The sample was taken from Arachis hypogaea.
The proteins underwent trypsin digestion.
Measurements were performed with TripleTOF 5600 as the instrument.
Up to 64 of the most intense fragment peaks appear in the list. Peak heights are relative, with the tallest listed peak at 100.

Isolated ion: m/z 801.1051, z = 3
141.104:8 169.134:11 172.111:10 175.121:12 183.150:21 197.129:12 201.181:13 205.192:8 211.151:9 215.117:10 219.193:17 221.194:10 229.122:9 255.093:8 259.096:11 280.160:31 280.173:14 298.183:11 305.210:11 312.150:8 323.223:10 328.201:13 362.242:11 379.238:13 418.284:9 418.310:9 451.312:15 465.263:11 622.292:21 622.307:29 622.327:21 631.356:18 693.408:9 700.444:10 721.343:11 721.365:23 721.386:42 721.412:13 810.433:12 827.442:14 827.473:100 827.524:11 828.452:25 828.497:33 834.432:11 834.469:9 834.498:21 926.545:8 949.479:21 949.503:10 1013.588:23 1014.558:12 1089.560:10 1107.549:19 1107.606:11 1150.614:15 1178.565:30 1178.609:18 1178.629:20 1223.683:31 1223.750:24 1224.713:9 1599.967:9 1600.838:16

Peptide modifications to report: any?
Yes - an iTRAQ 8-plex tag on the N-terminus.

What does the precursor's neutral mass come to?
The calculation (m/z − 1.00728) × 3 returns 2400.293 Da.

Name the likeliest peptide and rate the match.
(itraq8)-GMEVIDTGAPLSVPVGGATLGR (prob. 99%)

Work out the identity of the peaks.
175.121  y(1)
215.117  y(2)-NH3
328.201  y(3)-NH3
362.242  b(1)
622.327  b(3)
631.356  y(7)
721.386  b(4)
810.433  y(9)-NH3
827.473  y(9)
834.469  b(5)
926.545  y(10)
949.503  b(6)
1013.588  y(11)
1089.560  b(8)-H2O
1107.549  b(8)
1150.614  a(9)
1178.609  b(9)